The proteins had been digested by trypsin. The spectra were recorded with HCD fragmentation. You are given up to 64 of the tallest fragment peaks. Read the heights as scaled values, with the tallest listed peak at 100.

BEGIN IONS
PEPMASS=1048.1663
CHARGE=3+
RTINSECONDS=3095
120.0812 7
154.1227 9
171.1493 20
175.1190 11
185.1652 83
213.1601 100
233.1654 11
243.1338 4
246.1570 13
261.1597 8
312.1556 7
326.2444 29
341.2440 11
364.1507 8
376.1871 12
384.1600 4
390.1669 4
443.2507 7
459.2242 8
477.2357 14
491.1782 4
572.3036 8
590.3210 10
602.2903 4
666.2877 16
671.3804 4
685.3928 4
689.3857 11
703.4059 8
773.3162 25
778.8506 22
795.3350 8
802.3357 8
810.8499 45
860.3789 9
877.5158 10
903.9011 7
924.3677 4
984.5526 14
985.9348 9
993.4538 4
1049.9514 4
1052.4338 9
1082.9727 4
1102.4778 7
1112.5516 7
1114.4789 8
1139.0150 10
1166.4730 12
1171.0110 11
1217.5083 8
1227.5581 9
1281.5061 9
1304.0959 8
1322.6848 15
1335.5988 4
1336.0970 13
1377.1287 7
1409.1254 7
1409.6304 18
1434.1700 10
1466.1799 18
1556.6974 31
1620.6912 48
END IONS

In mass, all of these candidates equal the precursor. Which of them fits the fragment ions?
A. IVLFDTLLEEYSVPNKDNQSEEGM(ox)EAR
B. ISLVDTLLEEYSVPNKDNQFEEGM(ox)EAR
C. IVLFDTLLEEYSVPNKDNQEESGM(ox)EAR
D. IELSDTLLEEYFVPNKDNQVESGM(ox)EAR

The answer is IVLFDTLLEEYSVPNKDNQEESGM(ox)EAR, option C. Counting the matched b and y ions gives 19 for A, 3 for B, 21 for C and 6 for D.

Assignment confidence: firm
Ion assignments: F immonium = 120.0812, y1 = 175.1190, a2 = 185.1652, b2 = 213.1601, LF-CO internal = 233.1654, LE internal = 243.1338, y2 = 246.1570, LF internal = 261.1597, b3 = 326.2444, FDT internal = 364.1507, LFD internal = 376.1871, DTLL internal = 443.2507, LFDT internal = 477.2357, y6-CH4SO = 602.2903, y6 = 666.2877, b6-H2O = 671.3804, b6 = 689.3857, y14-CH4SO++ = 778.8506, y7 = 795.3350, y14-NH3++ = 802.3357, y14++ = 810.8499, y15++ = 860.3789, y16++ = 903.9011, y8 = 924.3677, y18++ = 1049.9514, y9 = 1052.4338, y10-CH4SO = 1102.4778, y19++ = 1114.4789, y20-CH4SO++ = 1139.0150, y10 = 1166.4730, y20++ = 1171.0110, y11-CH4SO = 1217.5083, y21++ = 1227.5581, y11 = 1281.5061, y23++ = 1335.5988, y24-CH4SO++ = 1377.1287, y24++ = 1409.1254, y24++ isotope = 1409.6304, y14-CH4SO = 1556.6974, y14 = 1620.6912